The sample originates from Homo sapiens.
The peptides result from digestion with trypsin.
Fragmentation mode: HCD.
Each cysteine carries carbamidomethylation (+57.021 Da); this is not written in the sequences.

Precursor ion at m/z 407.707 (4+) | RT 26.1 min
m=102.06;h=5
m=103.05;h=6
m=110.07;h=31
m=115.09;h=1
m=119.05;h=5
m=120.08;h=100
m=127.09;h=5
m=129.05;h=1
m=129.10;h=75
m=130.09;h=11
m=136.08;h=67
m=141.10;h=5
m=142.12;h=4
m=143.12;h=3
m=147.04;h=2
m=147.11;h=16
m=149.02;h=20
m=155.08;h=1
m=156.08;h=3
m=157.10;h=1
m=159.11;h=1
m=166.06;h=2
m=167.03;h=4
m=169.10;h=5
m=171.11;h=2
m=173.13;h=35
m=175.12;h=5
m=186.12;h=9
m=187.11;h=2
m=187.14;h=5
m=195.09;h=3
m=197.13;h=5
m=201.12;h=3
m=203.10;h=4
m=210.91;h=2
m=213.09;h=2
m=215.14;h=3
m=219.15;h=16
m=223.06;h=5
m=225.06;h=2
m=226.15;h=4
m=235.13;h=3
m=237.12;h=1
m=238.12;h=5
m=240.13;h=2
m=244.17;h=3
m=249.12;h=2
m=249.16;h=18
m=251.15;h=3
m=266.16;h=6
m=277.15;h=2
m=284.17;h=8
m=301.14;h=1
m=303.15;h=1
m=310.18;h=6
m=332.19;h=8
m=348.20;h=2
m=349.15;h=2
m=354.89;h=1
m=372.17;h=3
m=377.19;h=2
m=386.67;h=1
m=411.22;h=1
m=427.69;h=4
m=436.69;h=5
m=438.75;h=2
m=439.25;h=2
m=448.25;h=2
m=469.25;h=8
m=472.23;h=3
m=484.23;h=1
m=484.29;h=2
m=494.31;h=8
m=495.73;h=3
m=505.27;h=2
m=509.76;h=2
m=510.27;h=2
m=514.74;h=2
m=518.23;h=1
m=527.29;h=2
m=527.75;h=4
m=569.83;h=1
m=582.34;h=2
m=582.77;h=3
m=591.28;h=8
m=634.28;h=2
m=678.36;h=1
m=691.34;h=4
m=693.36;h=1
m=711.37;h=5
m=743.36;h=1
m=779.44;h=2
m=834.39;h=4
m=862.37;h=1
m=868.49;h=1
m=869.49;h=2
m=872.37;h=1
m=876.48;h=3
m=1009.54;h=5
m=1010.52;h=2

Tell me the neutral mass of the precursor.
Subtract 1.00728 from the m/z and multiply the result by 4: 1626.799 Da.

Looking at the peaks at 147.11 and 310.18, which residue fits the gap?
For a gap of 163.07, the match is tyrosine (Y), with residue mass 163.06.

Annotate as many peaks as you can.
120.08 is immonium F, 129.10 is y1-H2O, 136.08 is immonium Y, 173.13 is SL-CO internal, 110.07 is immonium H, 249.16 is LY-CO internal, 219.15 is a2, 147.11 is y1, 130.09 is y1-NH3, 591.28 is y9++, 310.18 is y2, 127.09 is GP-CO internal, 169.10 is VS-H2O internal, 691.34 is y11++, 582.77 is y9-NH3++, 201.12 is SL internal, 277.15 is LY internal, 187.11 is VS internal, 509.76 is y8++, 155.08 is GP internal, 159.11 is VS-CO internal, 411.22 is y3, 862.37 is y7

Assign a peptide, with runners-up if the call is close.
FVSLYRGPCHTYK
Conf.: 99%

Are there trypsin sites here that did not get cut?
1; cleavage was missed after R6.

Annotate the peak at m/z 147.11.
That peak, m/z 147.11, is y1: the last residue (K), charge 1+.

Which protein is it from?
Fibronectin type-III domain-containing protein 3A (FNDC3A, Q9Y2H6), residues 997 to 1009.